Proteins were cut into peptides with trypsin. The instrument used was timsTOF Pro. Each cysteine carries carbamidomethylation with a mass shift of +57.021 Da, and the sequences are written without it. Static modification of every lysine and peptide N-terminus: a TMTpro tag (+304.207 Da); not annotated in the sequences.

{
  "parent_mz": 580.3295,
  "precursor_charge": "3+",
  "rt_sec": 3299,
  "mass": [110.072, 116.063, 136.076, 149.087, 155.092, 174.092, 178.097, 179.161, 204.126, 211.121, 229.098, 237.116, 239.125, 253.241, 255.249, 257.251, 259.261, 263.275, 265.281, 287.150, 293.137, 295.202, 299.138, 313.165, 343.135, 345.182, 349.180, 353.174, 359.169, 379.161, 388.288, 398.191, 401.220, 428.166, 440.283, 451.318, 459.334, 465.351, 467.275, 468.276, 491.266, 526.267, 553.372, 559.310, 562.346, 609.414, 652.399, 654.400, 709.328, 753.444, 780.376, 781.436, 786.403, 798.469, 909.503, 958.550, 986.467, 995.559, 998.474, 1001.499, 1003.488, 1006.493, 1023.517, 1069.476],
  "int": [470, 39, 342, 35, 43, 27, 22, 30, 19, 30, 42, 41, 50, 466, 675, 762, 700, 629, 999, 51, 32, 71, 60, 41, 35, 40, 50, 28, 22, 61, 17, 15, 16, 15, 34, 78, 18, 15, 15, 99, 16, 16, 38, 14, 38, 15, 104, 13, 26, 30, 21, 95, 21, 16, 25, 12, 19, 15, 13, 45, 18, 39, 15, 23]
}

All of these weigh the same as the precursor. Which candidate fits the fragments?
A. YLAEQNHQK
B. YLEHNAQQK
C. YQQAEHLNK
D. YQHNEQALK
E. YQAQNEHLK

Result: A, YLAEQNHQK.

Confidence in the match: very strong
What each peak is: 451.318 (y1 +K) | 958.550 (y5) | 468.276 (b1 +Y) | 652.399 (b3 +LA) | 781.436 (b4 +E) | 909.503 (b5 +Q) | 562.346 (y2-NH3) | 440.283 (a1) | 553.372 (a2) | 753.444 (a4) | 110.072 (immonium H) | 136.076 (immonium Y)